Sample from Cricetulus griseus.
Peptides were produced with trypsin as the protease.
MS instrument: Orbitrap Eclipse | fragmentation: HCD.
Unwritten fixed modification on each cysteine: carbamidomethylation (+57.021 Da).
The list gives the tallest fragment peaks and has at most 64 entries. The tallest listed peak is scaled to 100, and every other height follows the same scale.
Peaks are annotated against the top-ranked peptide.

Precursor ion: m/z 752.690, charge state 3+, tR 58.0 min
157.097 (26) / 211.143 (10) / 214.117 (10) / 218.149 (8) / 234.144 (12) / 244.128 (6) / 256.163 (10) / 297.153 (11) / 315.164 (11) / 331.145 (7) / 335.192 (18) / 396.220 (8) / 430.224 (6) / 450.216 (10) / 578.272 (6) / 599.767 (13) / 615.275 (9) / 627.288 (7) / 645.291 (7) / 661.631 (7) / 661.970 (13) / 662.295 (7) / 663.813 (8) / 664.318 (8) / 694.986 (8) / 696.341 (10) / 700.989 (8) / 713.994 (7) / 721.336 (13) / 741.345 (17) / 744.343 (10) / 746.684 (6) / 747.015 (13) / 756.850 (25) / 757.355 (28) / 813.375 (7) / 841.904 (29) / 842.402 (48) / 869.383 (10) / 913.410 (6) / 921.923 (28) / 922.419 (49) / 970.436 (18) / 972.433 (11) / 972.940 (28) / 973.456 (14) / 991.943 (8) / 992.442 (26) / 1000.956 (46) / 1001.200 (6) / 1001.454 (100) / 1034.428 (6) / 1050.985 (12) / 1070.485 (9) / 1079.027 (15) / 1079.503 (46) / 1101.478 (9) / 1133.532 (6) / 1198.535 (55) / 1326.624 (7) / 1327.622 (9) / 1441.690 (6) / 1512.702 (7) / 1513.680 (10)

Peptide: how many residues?
A total of 21 residues.

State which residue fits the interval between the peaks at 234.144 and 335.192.
The two peaks differ by 101.048; this matches threonine (T), residue mass 101.048.

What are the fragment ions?
157.097 (b2), 214.117 (int GVG), 234.144 (y2), 244.128 (int DK), 256.163 (b3), 315.164 (int ADK), 331.145 (int CGI), 335.192 (y3), 396.220 (b5-18), 450.216 (y4), 578.272 (y5), 599.767 (y10^2), 663.813 (y11^2), 664.318 (y11^2 isotope), 721.336 (y12^2), 741.345 (y6), 746.684 (p-18^3), 747.015 (p-17^3), 756.850 (y13^2), 757.355 (y13^2 isotope), 841.904 (y15^2), 842.402 (y15^2 isotope), 869.383 (y7), 913.410 (y16-17^2), 921.923 (y16^2), 922.419 (y16^2 isotope), 970.436 (y8), 972.433 (y17^2), 991.943 (y18-18^2), 992.442 (y18-17^2), 1000.956 (y18^2), 1001.454 (y18^2 isotope), 1070.485 (y20-17^2), 1101.478 (y9), 1198.535 (y10), 1326.624 (y11), 1327.622 (y11 isotope), 1441.690 (y12), 1512.702 (y13)

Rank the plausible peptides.
VGVGTCGIADKPMTQYQDTSK [99%]

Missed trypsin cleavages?
No.